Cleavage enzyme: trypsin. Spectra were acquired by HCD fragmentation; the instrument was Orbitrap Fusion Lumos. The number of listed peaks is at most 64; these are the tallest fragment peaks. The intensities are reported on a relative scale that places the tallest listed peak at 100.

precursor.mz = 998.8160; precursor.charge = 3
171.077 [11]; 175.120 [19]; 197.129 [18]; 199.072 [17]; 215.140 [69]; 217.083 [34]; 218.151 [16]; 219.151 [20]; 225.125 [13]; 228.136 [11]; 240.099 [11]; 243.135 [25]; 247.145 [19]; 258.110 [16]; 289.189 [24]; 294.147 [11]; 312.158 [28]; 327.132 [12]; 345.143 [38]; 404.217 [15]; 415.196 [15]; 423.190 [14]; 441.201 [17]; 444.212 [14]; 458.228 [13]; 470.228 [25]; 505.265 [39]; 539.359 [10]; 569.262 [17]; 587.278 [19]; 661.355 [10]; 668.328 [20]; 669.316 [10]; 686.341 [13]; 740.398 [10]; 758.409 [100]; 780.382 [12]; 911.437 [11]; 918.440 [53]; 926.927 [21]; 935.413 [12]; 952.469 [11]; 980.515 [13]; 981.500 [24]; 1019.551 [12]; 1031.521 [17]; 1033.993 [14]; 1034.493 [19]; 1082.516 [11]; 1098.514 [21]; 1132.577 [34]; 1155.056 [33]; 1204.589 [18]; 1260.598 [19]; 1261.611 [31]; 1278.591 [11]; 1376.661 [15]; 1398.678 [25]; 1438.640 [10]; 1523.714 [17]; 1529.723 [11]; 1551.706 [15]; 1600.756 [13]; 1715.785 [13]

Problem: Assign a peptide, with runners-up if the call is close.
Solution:
1. ELSEQVLETLHDAMHETLC(+57.02)PGVTDAAK	secure

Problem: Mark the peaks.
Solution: 758.409 -> y8, 215.140 -> a2, 918.440 -> y9, 505.265 -> y5, 345.143 -> SEQ internal, 217.083 -> SE internal, 1132.577 -> y11, 1155.056 -> y21^2+, 1261.611 -> y12, 312.158 -> b3-H2O, 1398.678 -> y13, 470.228 -> PGVTD internal, 243.135 -> b2, 289.189 -> y3, 926.927 -> y17^2+, 1098.514 -> y20^2+, 668.328 -> b6-H2O, 1034.493 -> y19^2+ iso1, 1204.589 -> y22^2+, 569.262 -> b5-H2O, 1031.521 -> y10, 441.201 -> b4-H2O, 199.072 -> SE-H2O internal, 258.110 -> EQ internal, 218.151 -> y2, 404.217 -> y4, 1376.661 -> y25^2+, 444.212 -> SEQV internal, 1033.993 -> y19^2+, 458.228 -> LSEQ internal, 1600.756 -> y15, 225.125 -> b2-H2O, 1715.785 -> y16, 686.341 -> b6, 327.132 -> SEQ-H2O internal, 1529.723 -> y14, 911.437 -> b8-NH3, 240.099 -> EQ-H2O internal, 228.136 -> QV internal, 669.316 -> b6-NH3, 661.355 -> y7, 740.398 -> y8-H2O

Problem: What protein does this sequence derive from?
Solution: Collagen alpha-3(VI) chain (COL6A3, P12111), residues 1807 to 1833.